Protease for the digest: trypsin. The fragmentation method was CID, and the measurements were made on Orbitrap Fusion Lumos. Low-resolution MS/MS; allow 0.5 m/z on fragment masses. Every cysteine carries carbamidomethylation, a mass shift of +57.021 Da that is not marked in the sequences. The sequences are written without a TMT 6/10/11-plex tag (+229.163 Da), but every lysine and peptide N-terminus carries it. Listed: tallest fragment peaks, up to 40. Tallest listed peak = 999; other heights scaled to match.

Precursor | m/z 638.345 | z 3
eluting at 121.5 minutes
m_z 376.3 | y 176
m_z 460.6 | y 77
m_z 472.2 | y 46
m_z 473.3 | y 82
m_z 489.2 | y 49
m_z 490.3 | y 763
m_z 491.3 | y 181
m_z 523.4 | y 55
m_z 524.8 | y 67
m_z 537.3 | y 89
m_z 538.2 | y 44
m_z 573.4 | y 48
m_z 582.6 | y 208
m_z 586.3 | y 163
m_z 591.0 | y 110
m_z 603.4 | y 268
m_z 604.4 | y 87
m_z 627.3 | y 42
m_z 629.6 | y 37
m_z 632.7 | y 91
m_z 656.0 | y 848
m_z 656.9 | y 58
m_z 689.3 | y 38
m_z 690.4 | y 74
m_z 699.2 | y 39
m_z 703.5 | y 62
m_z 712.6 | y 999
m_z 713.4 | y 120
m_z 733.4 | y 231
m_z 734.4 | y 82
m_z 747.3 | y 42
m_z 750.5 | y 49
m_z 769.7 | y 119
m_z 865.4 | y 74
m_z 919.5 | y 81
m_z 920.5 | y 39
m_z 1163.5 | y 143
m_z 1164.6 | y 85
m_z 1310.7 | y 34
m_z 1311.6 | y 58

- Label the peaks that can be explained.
  376.3 = y1, 490.3 = y2, 603.4 = y3, 750.5 = y4, 865.4 = y5, 591.0 = y7^2, 689.3 = y9^2, 537.3 = b3, 733.4 = b5, 919.5 = b6, 524.8 = b7^2, 1163.5 = b8, 582.6 = b8^2, 1310.7 = b9, 656.0 = b9^2, 712.6 = b10^2, 769.7 = b11^2, 473.3 = y2-NH3, 586.3 = y3-NH3, 573.4 = b8-H2O^2, 703.5 = b10-H2O^2, 632.7 = precursor-H2O^3, 491.3 = y2+i, 604.4 = y3+i, 734.4 = b5+i, 920.5 = b6+i, 1164.6 = b8+i

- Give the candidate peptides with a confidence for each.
  GSYPVWEDFINK (prob. 0.99)

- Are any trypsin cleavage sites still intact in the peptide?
  Count: 0.